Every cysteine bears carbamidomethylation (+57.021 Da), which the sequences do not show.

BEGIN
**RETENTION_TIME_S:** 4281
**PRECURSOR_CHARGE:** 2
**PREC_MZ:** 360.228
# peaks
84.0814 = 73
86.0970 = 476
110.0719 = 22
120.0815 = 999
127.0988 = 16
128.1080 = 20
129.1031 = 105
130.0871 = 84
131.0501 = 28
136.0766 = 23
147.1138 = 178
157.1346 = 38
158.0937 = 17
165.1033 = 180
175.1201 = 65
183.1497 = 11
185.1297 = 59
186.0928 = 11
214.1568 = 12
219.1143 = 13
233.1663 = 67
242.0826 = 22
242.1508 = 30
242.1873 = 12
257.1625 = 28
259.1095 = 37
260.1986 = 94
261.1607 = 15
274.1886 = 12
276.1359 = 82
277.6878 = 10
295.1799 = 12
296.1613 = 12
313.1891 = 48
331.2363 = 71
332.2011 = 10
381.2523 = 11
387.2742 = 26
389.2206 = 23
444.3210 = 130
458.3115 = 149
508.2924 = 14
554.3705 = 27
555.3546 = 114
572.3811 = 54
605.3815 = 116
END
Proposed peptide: FAGLALK
Estimated confidence: near certain
Alternatives: n/a
Backbone bonds with an ion: 6 of 6; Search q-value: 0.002; Neutral mass: 718.441 Da
Interpreted peaks: 84.08 = K-NH3 immonium, 86.10 = L/I immonium, 120.08 = F immonium, 129.10 = y1-H2O, 130.09 = y1-NH3, 147.11 = y1, 157.13 = internal-LA-CO, 185.13 = internal-LA, 219.11 = b2, 242.15 = internal-AGL, 242.19 = y2-H2O, 260.20 = y2, 276.14 = b3, 313.19 = internal-AGLA, 331.24 = y3, 389.22 = b4, 444.32 = y4, 555.35 = y6-NH3, 572.38 = y6

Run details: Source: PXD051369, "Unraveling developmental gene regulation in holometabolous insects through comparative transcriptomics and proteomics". The sample was sourced from Bombyx mori. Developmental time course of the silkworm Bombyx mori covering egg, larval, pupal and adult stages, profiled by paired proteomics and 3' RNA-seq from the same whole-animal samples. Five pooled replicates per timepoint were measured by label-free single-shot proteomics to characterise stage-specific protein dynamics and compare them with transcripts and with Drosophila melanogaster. The sample: material: whole animal; time: egg, freshly laid (white); stage: egg. Proteins were subjected to digestion with trypsin. Fragmentation was carried out by HCD, with Orbitrap Exploris 480 as the instrument.